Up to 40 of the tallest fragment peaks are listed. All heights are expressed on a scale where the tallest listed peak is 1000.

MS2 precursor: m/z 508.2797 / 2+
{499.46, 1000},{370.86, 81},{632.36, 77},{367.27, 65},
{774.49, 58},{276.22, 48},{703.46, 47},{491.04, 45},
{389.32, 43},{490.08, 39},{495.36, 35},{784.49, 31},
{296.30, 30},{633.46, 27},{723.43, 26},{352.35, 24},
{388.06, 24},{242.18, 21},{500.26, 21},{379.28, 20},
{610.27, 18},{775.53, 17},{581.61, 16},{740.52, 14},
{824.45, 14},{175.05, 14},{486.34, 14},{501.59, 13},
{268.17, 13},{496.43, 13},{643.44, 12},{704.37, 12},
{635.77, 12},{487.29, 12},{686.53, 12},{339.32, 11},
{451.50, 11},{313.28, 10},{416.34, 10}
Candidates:
1) QLAAQDITR (high)
PTMs: none; Elemental formula: C42H74N14O15; Error: -0.9 ppm; Share of listed intensity explained: 81%; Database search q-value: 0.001; Order not shown by the fragments: Q1-L2, Q5-D6, T8-R9
Annotation: 242.18 -> b2; 276.22 -> y2; 296.30 -> b3-NH3; 352.35 -> y6^2; 367.27 -> b4-NH3; 370.86 -> b7^2; 389.32 -> y3; 495.36 -> b5-NH3; 496.43 -> b5-NH3 M+1; 499.46 -> precursor-H2O^2; 632.36 -> y5; 633.46 -> y5 M+1; 703.46 -> y6; 704.37 -> y6 M+1; 723.43 -> b7-NH3; 774.49 -> y7; 775.53 -> y7 M+1

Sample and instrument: The study covers Bathymodiolus thermophilus and Bathymodiolus azoricus. Recorded for this sample: material: gill tissue. Protease used: trypsin. Expect fragment mass errors of up to 0.5 m/z.